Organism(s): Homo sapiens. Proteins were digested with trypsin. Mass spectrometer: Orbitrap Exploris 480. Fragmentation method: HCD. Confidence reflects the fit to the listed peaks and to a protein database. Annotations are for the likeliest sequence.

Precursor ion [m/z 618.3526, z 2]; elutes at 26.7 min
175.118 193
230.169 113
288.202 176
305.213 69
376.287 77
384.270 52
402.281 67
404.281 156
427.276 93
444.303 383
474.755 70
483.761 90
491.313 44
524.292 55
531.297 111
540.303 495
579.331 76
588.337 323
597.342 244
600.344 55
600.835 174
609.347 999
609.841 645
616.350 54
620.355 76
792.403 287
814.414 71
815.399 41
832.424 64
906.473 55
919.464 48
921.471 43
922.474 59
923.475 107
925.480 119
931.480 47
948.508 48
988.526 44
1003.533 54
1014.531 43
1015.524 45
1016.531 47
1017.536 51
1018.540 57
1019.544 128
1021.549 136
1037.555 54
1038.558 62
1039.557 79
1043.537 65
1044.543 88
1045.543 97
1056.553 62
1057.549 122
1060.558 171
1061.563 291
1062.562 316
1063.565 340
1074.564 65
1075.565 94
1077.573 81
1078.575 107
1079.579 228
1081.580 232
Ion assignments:
* 175.118 = y1 +R
* 288.202 = y2 +L
* 444.303 = y3 +R
* 616.350 = y5 +GD
* 832.424 = y7 +SE
* 404.281 = b1 +[TMTpro]-V
* 491.313 = b2 +S
* 620.355 = b3 +E
* 792.403 = b5 +GD
* 948.508 = b6 +R
* 474.755 = b6^2
* 531.297 = b7^2 +L
* 427.276 = y3-NH3
* 814.414 = y7-H2O
* 815.399 = y7-NH3
* 931.480 = b6-NH3
* 376.287 = a1
* 609.347 = parent-H2O^2
* 609.841 = parent-NH3^2
* 305.213 = whole tag
Peptide call: [TMTpro]-VSEGDRLR - very high
Modified residues: a TMTpro tag on the N-terminus
Calculated mass: 1234.6954 Da
Mass error: -3.9 ppm
Protein match: Myosin-10 (MYH10, P35580)
Species: Homo sapiens
Order taken from the database: G4-D5